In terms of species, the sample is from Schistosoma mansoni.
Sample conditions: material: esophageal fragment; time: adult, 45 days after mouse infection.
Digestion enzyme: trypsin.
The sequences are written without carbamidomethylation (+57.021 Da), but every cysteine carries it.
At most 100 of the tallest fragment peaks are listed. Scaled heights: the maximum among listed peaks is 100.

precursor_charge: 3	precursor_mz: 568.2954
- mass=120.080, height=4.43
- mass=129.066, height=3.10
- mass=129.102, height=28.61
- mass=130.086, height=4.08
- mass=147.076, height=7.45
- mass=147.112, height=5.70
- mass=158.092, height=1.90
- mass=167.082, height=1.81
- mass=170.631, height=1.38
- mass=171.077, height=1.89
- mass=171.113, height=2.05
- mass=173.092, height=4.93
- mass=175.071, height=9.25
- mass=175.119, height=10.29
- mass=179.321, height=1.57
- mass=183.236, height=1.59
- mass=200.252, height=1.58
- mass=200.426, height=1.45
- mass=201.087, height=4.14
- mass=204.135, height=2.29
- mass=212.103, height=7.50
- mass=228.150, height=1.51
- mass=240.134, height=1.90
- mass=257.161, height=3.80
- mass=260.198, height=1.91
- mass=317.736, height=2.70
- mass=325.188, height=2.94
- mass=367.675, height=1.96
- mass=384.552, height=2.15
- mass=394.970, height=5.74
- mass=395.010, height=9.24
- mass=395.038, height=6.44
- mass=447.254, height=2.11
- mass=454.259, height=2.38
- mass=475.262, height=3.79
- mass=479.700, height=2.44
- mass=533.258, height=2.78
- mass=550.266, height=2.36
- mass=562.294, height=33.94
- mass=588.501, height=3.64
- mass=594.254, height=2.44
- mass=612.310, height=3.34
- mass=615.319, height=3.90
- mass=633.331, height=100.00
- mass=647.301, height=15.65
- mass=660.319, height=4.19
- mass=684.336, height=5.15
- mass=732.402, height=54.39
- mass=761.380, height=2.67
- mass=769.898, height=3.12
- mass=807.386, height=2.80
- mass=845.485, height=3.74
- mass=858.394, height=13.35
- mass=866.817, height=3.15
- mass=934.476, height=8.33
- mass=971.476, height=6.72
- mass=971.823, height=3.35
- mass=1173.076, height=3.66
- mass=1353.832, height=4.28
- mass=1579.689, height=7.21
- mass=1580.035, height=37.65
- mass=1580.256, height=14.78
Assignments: 175.119 [y1 +R], 475.262 [y4 +SNV], 562.294 [y5 +S], 633.331 [y6 +A], 732.402 [y7 +V], 845.485 [y8 +L], 175.071 [b2 +SS], 533.258 [b5 +TKE], 647.301 [b6 +N], 858.394 [b8 +PN], 971.476 [b9 +L], 158.092 [y1-NH3], 257.161 [y2-NH3], 615.319 [y6-H2O], 147.076 [a2], 171.113 [internal VA], 212.103 [internal NP], 325.188 [internal PNL]
Rank 1: SSTKENPNLVASSNVR
Estimated confidence: almost certain
Chemical formula: C69H119N23O27
Theoretical neutral mass: 1701.8646 Da
Explained intensity: 56%
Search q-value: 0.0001
Source protein: Uncharacterized protein (C4Q310)
Stretches of unproven order: T3-E5, P7-N8, S13-V15